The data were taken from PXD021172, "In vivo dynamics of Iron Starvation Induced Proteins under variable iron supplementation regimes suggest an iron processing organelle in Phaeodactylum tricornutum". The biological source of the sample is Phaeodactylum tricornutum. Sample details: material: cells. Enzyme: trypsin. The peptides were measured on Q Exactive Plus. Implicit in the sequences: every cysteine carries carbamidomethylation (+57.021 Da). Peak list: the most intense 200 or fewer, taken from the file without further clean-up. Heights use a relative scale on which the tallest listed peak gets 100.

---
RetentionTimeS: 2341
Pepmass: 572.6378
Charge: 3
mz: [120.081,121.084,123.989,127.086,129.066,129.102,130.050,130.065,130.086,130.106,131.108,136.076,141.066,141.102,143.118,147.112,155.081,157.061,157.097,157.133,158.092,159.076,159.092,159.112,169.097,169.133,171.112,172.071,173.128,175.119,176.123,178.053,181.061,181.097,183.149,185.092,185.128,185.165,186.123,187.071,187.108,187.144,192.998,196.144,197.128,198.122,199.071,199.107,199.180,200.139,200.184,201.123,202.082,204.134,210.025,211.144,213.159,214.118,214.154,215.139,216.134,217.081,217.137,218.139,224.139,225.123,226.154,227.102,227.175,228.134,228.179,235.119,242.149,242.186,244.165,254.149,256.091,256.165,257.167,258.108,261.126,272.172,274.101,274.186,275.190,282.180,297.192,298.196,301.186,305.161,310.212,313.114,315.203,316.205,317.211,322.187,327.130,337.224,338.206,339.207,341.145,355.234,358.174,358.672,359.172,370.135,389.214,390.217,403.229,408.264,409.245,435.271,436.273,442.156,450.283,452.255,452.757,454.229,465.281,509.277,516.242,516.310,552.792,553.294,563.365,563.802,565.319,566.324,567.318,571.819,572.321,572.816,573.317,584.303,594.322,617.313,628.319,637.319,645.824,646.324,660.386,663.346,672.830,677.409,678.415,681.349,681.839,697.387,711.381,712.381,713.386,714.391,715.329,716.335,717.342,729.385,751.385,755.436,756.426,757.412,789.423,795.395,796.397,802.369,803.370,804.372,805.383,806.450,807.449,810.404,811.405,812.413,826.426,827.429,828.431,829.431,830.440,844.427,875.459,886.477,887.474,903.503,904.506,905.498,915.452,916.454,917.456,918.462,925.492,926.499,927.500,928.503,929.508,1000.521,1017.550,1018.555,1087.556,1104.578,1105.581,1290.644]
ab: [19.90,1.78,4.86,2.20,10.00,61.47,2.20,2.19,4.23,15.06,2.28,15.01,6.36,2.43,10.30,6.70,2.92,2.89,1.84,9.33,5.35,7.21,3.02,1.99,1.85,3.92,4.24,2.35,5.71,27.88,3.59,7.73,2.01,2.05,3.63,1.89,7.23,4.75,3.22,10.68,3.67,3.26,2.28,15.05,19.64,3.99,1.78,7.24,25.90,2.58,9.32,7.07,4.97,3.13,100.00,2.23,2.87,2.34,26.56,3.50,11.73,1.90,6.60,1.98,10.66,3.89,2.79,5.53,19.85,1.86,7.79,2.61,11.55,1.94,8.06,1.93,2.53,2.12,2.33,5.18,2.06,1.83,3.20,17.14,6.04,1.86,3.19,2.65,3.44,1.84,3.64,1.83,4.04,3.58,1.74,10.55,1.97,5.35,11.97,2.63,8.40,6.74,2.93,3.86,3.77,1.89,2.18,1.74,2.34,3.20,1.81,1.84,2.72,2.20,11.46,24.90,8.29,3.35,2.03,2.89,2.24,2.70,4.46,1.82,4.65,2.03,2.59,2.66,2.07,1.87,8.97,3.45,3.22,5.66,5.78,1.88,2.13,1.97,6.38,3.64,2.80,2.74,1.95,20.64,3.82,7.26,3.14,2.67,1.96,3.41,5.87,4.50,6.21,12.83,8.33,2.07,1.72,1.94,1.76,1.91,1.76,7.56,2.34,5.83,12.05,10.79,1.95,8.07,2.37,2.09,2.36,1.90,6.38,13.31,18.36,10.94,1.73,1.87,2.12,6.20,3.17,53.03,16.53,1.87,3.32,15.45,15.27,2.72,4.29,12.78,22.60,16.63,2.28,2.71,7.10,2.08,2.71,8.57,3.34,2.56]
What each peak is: y7+ = 903.503, y1+ = 175.119, a2+ = 214.154, y7++ = 452.255, y5+ = 677.409, immonium F = 120.081, y7+ 13C = 904.506, b3-NH3+ = 338.206, b2+ = 242.149, y3+ = 450.283, b2-H2O+ = 224.139, y2+ = 322.187, y9+ = 1104.578, internal NPE = 341.145, y7++ 13C = 452.757, y6+ = 806.450, b8-H2O+ = 795.395, y12++ = 681.349, y8+ = 1017.550, b3+ = 355.234, y11++ = 645.824, y7-NH3+ = 886.477, b6-H2O+ = 594.322, y1-NH3+ = 158.092, b3-H2O+ = 337.224, internal AGE = 258.108, y4+ = 563.365, y9++ = 552.792, b2-NH3+ = 225.123, y5+ 13C = 678.415, y11++ 13C = 646.324, y1+ 13C = 176.123, internal PENI = 454.229, y9+ 13C = 1105.581, internal GES = 274.101, b4-H2O+ = 408.264, y7-NH3+ 13C = 887.474, y8++ = 509.277, y5-NH3+ = 660.386, y9-NH3+ = 1087.556, y8-NH3+ = 1000.521, b3-NH3+ 13C = 339.207, y11+ = 1290.644, internal GES-H2O = 256.091, y6+ 13C = 807.449, b8-H2O+ 13C = 796.397, y8+ 13C = 1018.555, b5-H2O+ = 465.281, y12-NH3++ = 672.830, y10++ = 617.313, y2-NH3+ = 305.161, y9++ 13C = 553.294, b4-NH3+ = 409.245, immonium F 13C = 121.084, y6-NH3+ = 789.423
Rank 1: QLLAGESNPENIKFR
Confidence in the match: 90%
Competing matches: -
Modified residues: none
Formula: C75H122N22O24
Theoretical neutral mass: 1714.9002 Da
From protein: ENTH domain-containing protein (PTTT1_LOCUS24079, A0A8J9S9L4)
Protein positions: 359-373
Organism: Phaeodactylum tricornutum
Residues the ladder does not order: Q1-L2